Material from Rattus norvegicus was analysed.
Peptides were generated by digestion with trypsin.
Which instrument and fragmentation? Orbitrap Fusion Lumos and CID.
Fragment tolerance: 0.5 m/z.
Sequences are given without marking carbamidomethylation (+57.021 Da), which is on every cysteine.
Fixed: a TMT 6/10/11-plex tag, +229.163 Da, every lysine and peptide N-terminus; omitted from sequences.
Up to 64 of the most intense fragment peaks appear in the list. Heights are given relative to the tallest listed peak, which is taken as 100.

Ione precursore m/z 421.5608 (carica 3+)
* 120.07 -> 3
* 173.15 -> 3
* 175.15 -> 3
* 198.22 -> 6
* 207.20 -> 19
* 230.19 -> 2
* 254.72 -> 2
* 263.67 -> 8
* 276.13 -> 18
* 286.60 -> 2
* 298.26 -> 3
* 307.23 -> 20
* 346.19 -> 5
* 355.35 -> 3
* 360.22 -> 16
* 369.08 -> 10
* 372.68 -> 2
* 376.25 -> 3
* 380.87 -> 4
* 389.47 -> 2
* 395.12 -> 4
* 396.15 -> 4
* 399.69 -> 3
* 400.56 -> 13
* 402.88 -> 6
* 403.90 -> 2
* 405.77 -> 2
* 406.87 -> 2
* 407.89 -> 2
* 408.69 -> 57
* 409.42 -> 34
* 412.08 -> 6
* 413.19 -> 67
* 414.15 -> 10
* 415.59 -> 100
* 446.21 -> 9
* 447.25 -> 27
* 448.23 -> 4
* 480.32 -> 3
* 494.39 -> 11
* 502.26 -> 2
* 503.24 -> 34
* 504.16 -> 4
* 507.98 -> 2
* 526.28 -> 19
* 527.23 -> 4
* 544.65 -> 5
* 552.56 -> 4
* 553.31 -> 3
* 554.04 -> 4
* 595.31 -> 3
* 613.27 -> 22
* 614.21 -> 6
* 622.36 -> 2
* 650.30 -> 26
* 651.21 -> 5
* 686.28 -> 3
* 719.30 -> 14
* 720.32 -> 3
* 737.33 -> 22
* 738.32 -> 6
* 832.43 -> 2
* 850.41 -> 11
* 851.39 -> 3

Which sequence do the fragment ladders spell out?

The precursor's neutral mass is 1261.661 Da, given m/z 421.5608 and charge 3+.

y ions read from the C-terminal end; the starting point is water plus a proton (19.018):
y1 175.15: +156.13 = R
y2 276.13: +100.98 = T
y3 413.19: +137.06 = H
y4 526.28: +113.09 = L/I
y5 613.27: +86.99 = S
Delta mass, final y ion to intact peptide (MH+): 649.40 = a gap that this step does not resolve

b ions read from the N-terminal end; the starting point is a proton (1.007):
b2 446.21: +445.20 = possibly D + T, or E + S, after taking off the terminal +229.16
b3 503.24: +57.03 = G
b4 650.30: +147.06 = F
b5 737.33: +87.03 = S
b6 850.41: +113.08 = L/I
Between the last b ion and the whole peptide (MH+ - H2O): 394.25 = a gap that this step does not resolve

From these steps alone: <gap 445.20>GFSLHTR. Each L may be isoleucine.

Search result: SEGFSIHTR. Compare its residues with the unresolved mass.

Gap 445.20 -> [TMT6plex]-SE (445.238)
Calculated mass 1261.662 Da; observed 1261.661 Da.

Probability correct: 99%
Matched peaks: 120.07 = immonium F | 175.15 = y_1 | 207.20 = y_3^2 | 263.67 = y_4^2 | 276.13 = y_2 | 307.23 = y_5^2 | 360.22 = b_5-H2O^2 | 369.08 = b_5^2 | 380.87 = y_6^2 | 409.42 = y_7^2 | 413.19 = y_3 | 414.15 = y_3 isotope | 415.59 = prec-H2O^3 | 446.21 = b_2 | 494.39 = b_7^2 | 503.24 = b_3 | 504.16 = b_3 isotope | 526.28 = y_4 | 527.23 = y_4 isotope | 595.31 = y_5-H2O | 613.27 = y_5 | 614.21 = y_5 isotope | 650.30 = b_4 | 651.21 = b_4 isotope | 719.30 = b_5-H2O | 720.32 = b_5-H2O isotope | 737.33 = b_5 | 738.32 = b_5 isotope | 832.43 = b_6-H2O | 850.41 = b_6 | 851.39 = b_6 isotope